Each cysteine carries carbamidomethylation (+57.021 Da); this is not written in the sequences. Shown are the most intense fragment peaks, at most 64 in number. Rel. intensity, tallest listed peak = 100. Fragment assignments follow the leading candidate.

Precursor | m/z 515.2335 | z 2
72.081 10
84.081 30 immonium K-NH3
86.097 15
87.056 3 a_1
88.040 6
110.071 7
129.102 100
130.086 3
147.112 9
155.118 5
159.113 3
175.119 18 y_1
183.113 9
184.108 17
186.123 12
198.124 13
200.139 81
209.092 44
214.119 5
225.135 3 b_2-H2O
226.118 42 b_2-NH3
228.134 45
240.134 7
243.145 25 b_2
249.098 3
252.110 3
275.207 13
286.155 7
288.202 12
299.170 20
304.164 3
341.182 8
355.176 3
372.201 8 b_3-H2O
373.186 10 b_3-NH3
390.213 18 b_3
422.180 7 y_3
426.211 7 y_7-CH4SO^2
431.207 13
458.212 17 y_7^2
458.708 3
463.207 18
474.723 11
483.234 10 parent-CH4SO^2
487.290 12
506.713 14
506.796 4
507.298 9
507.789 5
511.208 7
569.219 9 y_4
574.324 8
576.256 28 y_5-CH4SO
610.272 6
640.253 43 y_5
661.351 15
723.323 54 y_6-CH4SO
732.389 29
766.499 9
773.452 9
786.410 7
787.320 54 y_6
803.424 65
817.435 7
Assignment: NKFAM(+15.99)CSR
Estimated confidence: 99%
Modifications: oxidation on M5 | Elemental formula: C41H68N14O13S2 | Share of listed intensity explained: 35% | Backbone bonds with an ion: 6 of 7 | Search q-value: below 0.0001 | Source protein: Uncharacterized protein (A0A7M7Q3P4) | Neutral mass: 1028.452 Da | Order not shown by the fragments: C6-S7
Further peaks fit a co-eluting peptide: NLAASSPDKK (2+), giving 147.112 -> y_1; 228.134 -> b_2; 275.207 -> y_2; 299.170 -> b_3; 487.290 -> y_4; 661.351 -> y_6; 732.389 -> y_7; 803.424 -> y_8

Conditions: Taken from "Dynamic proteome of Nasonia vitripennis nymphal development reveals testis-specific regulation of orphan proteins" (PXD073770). The sample was sourced from Nasonia vitripennis. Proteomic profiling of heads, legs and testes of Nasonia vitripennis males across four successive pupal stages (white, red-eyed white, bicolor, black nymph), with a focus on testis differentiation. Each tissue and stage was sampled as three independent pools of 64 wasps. Protease for the digest: trypsin. Spectra from Q Exactive HF.